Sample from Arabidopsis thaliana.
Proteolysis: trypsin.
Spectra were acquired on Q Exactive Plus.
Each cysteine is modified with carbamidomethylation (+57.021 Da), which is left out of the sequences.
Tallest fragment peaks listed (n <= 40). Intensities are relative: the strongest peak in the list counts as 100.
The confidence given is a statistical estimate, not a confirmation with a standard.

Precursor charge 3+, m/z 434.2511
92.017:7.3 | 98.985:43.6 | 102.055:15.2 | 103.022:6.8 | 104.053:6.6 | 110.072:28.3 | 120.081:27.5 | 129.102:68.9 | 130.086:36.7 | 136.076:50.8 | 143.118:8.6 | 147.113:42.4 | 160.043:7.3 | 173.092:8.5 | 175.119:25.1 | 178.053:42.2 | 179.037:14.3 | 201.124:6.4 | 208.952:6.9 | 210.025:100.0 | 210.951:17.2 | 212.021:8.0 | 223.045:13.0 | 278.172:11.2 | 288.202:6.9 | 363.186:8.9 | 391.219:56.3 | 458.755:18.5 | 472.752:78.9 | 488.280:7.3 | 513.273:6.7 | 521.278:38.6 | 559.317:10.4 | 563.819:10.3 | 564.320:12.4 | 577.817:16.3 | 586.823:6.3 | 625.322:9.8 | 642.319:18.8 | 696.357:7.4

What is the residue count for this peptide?
A total of 10 residues.

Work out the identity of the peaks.
m/z 102.055: imm(E)
m/z 129.102: y1-H2O
m/z 130.086: y1-NH3
m/z 136.076: imm(Y)
m/z 147.113: y1
m/z 278.172: b4++
m/z 391.219: b6++
m/z 472.752: b7++
m/z 521.278: b8++
m/z 563.819: y9-H2O++
m/z 564.320: y9-H2O++ 13C
m/z 577.817: b9++

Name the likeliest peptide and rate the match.
RRLEPEYPLK - almost certain

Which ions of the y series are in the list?
y1.

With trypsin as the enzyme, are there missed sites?
2 left uncut: after R1 and R2.

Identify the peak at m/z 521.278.
The signal at m/z 521.278 is annotated b8++: the first 8 residues (RRLEPEYP), charge 2+.